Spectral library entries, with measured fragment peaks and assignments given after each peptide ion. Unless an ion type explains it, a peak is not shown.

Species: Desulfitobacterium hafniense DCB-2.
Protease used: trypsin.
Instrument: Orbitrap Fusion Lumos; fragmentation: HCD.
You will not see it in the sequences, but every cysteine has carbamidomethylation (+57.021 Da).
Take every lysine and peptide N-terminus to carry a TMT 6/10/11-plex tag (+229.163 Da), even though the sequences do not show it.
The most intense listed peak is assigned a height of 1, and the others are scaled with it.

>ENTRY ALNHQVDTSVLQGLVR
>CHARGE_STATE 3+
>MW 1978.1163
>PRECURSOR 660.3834
#mass | Relative intensity | ion
101.072 | 0.12 | Q immonium
110.072 | 0.52 | H immonium
175.120 | 0.19 | y1
230.172 | 0.07 | whole tag
242.151 | 0.04 | internal LQ
257.163 | 0.05 | y2-NH3
266.127 | 0.03 | internal HQ
273.214 | 0.04 | a1
274.189 | 0.03 | y2
299.173 | 0.07 | internal LQG
301.209 | 0.14 | b1
324.689 | 0.04 | b4-NH3 2+
333.203 | 0.30 | b4 2+
386.299 | 0.05 | a2
388.719 | 0.11 | b5-NH3 2+
397.232 | 0.39 | b5 2+
403.185 | 0.03 | internal VDTS
414.294 | 0.21 | b2
427.269 | 0.02 | y4-NH3
444.296 | 0.10 | y4
446.767 | 0.07 | b6 2+
495.768 | 0.06 | b7-NH3 2+
500.343 | 0.11 | a3
504.281 | 0.09 | b7 2+
528.338 | 1.00 | b3
545.799 | 0.03 | b8-H2O 2+
555.328 | 0.04 | y5-NH3
572.355 | 0.11 | y5
589.316 | 0.04 | b9-H2O 2+
637.402 | 0.20 | a4
648.372 | 0.08 | b4-NH3
665.398 | 0.38 | b4
685.440 | 0.21 | y6
784.509 | 0.11 | y7
793.457 | 0.03 | b5
871.541 | 0.20 | y8
954.579 | 0.02 | y9-H2O
972.589 | 0.35 | y9
1069.606 | 0.04 | y10-H2O
1070.602 | 0.04 | y10-H2O isotope
1087.617 | 0.42 | y10
1168.674 | 0.03 | y11-H2O
1186.685 | 0.29 | y11
1297.720 | 0.05 | y12-NH3
1314.744 | 0.05 | y12
Reliability: 99%